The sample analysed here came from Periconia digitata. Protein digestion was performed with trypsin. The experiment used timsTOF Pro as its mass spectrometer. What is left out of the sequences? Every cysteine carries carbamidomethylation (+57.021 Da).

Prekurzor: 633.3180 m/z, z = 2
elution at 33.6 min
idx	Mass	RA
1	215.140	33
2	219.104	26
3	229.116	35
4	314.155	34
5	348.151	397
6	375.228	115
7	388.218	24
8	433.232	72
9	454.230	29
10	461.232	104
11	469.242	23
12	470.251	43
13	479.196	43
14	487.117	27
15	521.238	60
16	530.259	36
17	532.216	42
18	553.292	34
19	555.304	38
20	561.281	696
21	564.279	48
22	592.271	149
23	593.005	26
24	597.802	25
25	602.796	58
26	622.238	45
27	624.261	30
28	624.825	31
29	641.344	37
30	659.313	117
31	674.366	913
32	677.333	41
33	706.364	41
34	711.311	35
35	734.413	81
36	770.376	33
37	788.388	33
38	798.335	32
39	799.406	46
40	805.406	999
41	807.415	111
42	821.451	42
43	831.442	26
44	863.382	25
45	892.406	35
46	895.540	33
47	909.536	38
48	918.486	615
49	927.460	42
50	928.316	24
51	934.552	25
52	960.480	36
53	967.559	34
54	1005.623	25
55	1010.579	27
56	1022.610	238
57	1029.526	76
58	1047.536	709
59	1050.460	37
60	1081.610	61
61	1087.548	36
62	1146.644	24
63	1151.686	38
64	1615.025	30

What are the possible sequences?
AFELMIGEVEK
Posterior probability: 99%
Runners-up: none close

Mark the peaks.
[(229.116, "internal EV"), (348.151, "b3"), (461.232, "b4"), (521.238, "internal FELM"), (561.281, "y5"), (564.279, "a5"), (592.271, "b5"), (597.802, "y10++"), (674.366, "y6"), (788.388, "y7-NH3"), (805.406, "y7"), (918.486, "y8"), (1029.526, "y9-H2O"), (1047.536, "y9")]